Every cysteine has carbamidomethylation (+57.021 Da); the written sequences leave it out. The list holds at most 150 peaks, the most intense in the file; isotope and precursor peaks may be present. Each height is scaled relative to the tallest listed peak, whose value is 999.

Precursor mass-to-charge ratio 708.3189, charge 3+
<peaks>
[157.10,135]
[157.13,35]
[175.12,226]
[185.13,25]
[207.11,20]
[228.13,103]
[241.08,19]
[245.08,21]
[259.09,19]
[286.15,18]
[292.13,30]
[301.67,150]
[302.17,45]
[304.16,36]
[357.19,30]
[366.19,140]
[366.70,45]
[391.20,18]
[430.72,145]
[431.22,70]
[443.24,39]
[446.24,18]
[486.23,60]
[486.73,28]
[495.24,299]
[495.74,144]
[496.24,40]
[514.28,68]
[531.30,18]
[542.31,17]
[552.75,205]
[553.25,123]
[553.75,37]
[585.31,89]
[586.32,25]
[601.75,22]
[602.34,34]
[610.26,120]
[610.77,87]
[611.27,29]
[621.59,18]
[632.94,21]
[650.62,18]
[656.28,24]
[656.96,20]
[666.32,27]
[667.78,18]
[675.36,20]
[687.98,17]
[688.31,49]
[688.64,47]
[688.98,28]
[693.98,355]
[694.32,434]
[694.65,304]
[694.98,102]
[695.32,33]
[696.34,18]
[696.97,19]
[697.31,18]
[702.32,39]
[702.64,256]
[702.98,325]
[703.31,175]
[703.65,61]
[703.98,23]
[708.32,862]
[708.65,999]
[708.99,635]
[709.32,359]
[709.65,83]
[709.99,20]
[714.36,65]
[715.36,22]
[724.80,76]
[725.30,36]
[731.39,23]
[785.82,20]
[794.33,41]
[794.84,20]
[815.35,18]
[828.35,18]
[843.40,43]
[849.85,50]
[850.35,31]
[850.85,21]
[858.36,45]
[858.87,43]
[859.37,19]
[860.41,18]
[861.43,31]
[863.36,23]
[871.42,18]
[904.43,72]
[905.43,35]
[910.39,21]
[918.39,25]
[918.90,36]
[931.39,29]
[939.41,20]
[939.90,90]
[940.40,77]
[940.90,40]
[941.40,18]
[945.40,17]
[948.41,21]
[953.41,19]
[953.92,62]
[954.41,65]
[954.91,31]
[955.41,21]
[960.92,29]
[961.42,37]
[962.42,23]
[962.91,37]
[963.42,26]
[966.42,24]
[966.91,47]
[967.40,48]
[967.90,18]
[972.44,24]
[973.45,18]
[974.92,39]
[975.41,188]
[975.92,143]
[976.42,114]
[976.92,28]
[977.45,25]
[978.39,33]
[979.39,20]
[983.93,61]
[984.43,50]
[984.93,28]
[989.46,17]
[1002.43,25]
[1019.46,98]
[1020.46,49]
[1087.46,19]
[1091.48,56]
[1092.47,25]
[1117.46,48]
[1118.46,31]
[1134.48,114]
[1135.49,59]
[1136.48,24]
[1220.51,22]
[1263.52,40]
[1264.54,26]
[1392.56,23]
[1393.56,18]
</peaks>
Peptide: [+43.0058]-IAYQRNDDDEEEAARER (prob. 99%)
Modified residues: carbamylation on the N-terminus; Chemical formula: C84H131N29O36; Error: +1.7 ppm; Explained intensity: 75%; Bond coverage: 14 of 16; Organism: Homo sapiens; Precursor neutral mass: 2121.935 Da; Order taken from the database: Q4-R5, A14-R15
Marked peaks:
175.12: y1
304.16: y2
531.30: y4
602.34: y5
301.67: y5^2
366.19: y6^2
860.41: y7
430.72: y7^2
989.46: y8
495.24: y8^2
552.75: y9^2
610.26: y10^2
667.78: y11^2
724.80: y12^2
948.41: y15^2
983.93: y16^2
157.10: b1
228.13: b2
391.20: b3
675.36: b5
904.43: b7
1019.46: b8
1134.48: b9
1263.52: b10
1392.56: b11
910.39: b15^2
974.92: b16^2
286.15: y2-18
443.24: y3-17
514.28: y4-17
585.31: y5-17
714.36: y6-17
357.19: y6-18^2
843.40: y7-17
972.44: y8-17
486.23: y8-18^2
1087.46: y9-17
601.75: y10-17^2
794.33: y13-17^2
858.36: y14-17^2
939.41: y15-18^2
939.90: y15-17^2
975.41: y16-17^2
1002.43: b8-17
1117.46: b9-17
702.32: parent-18^3
702.64: parent-17^3
708.32: parent^3
241.08: internal-EE-18
245.08: internal-DE
259.09: internal-EE
292.13: internal-YQ
302.17: y5^2 13C
366.70: y6^2 13C
431.22: y7^2 13C
486.73: y8-18^2 13C
495.74: y8^2 13C
496.24: y8^2 13C2
553.25: y9^2 13C
553.75: y9^2 13C2
586.32: y5-17 13C
610.77: y10^2 13C
611.27: y10^2 13C2
702.98: parent-17^3 13C
703.31: parent-17^3 13C2
703.65: parent-17^3 13C3
708.65: parent^3 13C
708.99: parent^3 13C2
709.32: parent^3 13C3
715.36: y6-17 13C
725.30: y12^2 13C
794.84: y13-17^2 13C
858.87: y14-17^2 13C
859.37: y14-17^2 13C2
905.43: b7 13C
940.40: y15-17^2 13C
940.90: y15-17^2 13C2
941.40: y15-17^2 13C3
975.92: y16-17^2 13C
976.42: y16-17^2 13C2
976.92: y16-17^2 13C3
984.43: y16^2 13C
984.93: y16^2 13C2
1020.46: b8 13C
1118.46: b9-17 13C
1135.49: b9 13C
1136.48: b9 13C2
1393.56: b11 13C

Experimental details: Species sampled: Homo sapiens. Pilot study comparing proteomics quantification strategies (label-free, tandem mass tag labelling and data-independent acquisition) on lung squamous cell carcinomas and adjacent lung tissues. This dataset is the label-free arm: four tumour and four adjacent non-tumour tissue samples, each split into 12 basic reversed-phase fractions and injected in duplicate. Sample conditions: material: lung tissue; clinical group: lung squamous cell carcinoma tumor; method: label-free LC-MS/MS, Q Exactive, basic reversed-phase fractionation; fraction: bRPLC fraction 06. Protease: trypsin. MS/MS fragmentation: HCD.